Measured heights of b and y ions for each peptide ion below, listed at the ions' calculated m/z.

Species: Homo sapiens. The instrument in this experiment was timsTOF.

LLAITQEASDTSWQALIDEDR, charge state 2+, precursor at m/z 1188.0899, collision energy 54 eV
[227.175:697] = b2
[298.213:869] = b3
[411.297:377] = b4
[419.188:492] = y3
[512.344:631] = b5
[534.215:1000] = y4
[640.403:623] = b6
[647.299:369] = y5
[760.384:656] = y6
[769.445:369] = b7
[831.421:623] = y7
[840.483:639] = b8
[927.515:606] = b9
[959.479:295] = y8
[1042.542:803] = b10
[1143.589:484] = b11
[1145.559:549] = y9
[1230.621:74] = b12
[1232.591:475] = y10
[1535.697:385] = y13

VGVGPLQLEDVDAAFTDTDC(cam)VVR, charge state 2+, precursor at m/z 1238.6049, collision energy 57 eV
[523.324:724] = b6
[533.286:845] = y4
[749.361:172] = y6
[764.466:310] = b8
[864.388:483] = y7
[893.509:1000] = b9
[965.436:379] = y8

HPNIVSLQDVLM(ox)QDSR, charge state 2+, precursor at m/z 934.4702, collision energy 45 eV
[235.119:860] = b2
[349.162:1000] = b3
[462.246:813] = b4
[561.314:523] = b5
[765.356:178] = y6
[864.424:710] = y7
[979.451:140] = y8
[1107.510:243] = y9
[1633.821:224] = y14